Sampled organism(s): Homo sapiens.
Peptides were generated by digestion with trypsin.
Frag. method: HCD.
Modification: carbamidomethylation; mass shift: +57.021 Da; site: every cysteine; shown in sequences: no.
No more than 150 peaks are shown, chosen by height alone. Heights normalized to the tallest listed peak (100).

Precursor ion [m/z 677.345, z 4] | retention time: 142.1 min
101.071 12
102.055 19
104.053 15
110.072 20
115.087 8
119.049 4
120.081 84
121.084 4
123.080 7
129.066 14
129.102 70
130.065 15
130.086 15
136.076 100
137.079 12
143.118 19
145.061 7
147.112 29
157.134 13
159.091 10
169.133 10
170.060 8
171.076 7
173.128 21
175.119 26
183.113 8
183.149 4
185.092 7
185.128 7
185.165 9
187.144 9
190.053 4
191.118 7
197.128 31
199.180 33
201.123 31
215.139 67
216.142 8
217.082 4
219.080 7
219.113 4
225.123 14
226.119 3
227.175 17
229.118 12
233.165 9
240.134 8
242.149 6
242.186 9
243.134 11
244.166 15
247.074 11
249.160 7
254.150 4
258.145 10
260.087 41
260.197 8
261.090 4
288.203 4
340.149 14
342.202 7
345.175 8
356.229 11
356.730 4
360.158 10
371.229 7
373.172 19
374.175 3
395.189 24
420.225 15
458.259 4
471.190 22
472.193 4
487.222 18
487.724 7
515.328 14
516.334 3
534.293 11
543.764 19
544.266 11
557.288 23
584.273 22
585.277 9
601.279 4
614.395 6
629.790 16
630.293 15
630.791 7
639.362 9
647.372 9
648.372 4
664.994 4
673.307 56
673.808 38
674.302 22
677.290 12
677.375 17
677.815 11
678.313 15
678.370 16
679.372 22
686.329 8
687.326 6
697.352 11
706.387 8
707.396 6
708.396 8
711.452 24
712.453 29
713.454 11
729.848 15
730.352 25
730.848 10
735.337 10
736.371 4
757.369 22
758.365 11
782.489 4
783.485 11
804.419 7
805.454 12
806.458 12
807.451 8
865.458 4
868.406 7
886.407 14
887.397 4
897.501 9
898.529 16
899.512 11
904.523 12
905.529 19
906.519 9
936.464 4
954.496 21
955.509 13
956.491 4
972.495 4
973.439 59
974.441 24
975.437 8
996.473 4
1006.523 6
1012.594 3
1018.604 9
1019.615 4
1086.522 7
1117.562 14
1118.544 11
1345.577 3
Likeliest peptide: EIDMLLKEYLLSGDISEAEHCLK (90%)
PTMs: only the fixed ones | Theoretical neutral mass: 2705.3292 Da | Species: Homo sapiens | Neutral mass: 2705.351 Da
Matched peaks: y(1)+ 147.112; y(2)+ 260.197; y(3)+ 420.225; y(4)+ 557.288; y(5)+ 686.329; y(6)+ 757.369; y(7)+ 886.407; y(8)+ 973.439; y(8)++ 487.222; y(9)+ 1086.522; y(9)++ 543.764; y(10)++ 601.279; y(11)++ 629.790; y(12)++ 673.307; y(13)++ 729.848; b(2)+ 243.134; y(1)-H2O+ 129.102; y(1)-NH3+ 130.086; y(2)-H2O+ 242.186; y(7)-H2O+ 868.406; b(2)-H2O+ 225.123; b(3)-H2O+ 340.149; b(4)-H2O+ 471.190; b(5)-H2O+ 584.273; b(6)-H2O+ 697.352; b(8)-H2O+ 954.496; b(9)-H2O+ 1117.562; b(9)-NH3+ 1118.544; a(1)+ 102.055; a(2)+ 215.139; internal LSG-H2O 240.134; internal LSG 258.145; internal SGD 260.087; internal IDM 360.158; internal LKE 371.229; internal LSGD 373.172; internal LKEY 534.293; imm(M) 104.053; imm(H) 110.072; imm(Y) 136.076; imm(Y) M+1 137.079; a(2)+ M+1 216.142; internal SGD M+1 261.090; internal LSGD M+1 374.175; b(4)-H2O+ M+1 472.193; y(8)++ M+1 487.724; y(9)++ M+1 544.266; b(5)-H2O+ M+1 585.277; y(11)++ M+1 630.293; y(11)++ M+2 630.791; y(12)++ M+1 673.808; y(5)+ M+1 687.326; y(13)++ M+1 730.352; y(13)++ M+2 730.848; y(8)+ M+1 974.441; y(8)+ M+2 975.437